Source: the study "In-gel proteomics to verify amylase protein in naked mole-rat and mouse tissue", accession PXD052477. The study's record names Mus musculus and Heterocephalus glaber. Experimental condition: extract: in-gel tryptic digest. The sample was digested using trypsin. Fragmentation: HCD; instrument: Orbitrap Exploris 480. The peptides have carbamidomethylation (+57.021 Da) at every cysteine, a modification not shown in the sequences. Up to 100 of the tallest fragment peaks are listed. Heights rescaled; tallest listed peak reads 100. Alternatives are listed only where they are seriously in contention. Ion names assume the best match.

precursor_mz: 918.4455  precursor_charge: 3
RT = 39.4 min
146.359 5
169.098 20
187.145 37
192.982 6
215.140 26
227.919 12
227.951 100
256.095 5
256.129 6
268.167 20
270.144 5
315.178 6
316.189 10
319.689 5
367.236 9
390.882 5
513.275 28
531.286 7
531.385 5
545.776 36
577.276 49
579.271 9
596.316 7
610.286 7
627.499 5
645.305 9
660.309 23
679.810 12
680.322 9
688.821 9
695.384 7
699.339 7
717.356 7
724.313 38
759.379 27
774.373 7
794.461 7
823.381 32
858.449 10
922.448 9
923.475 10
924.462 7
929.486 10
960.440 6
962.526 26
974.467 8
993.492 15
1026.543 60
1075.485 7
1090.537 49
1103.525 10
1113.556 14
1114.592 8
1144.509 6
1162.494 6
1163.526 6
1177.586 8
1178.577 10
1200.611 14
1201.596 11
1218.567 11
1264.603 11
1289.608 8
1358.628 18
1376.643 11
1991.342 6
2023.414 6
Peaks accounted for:
577.276 y(5)
724.313 y(6)
823.381 y(7)
922.448 y(8)
993.492 y(9)
1090.537 y(10)
545.776 y(10)++
1177.586 y(11)
1264.603 y(12)
215.140 b(2)
316.189 b(3)
531.286 b(5)
717.356 b(6)
1103.525 b(9)
1218.567 b(10)
1289.608 b(11)
645.305 b(11)++
1376.643 b(12)
688.821 b(12)++
315.178 y(3)-CH4SO
858.449 y(8)-CH4SO
929.486 y(9)-CH4SO
1026.543 y(10)-CH4SO
1200.611 y(12)-CH4SO
759.379 y(15)-H2O++
513.275 b(5)-H2O
699.339 b(6)-H2O
1358.628 b(12)-H2O
679.810 b(12)-H2O++
187.145 a(2)
169.098 int PA
256.129 int SPA
268.167 int PAV
367.236 int PAVV
Putative peptide: TITSQWKEEDASLSSPAVVM[+15.9949]PTM[+15.9949]GR, 99%
PTMs: oxidation on M20 and oxidation on M23
Mass error: +3.6 ppm
Bond coverage: 16 of 24
Neutral mass: 2752.315 Da
Order taken from the database: T1-I2, S4-Q5, K7-E9, P21-R25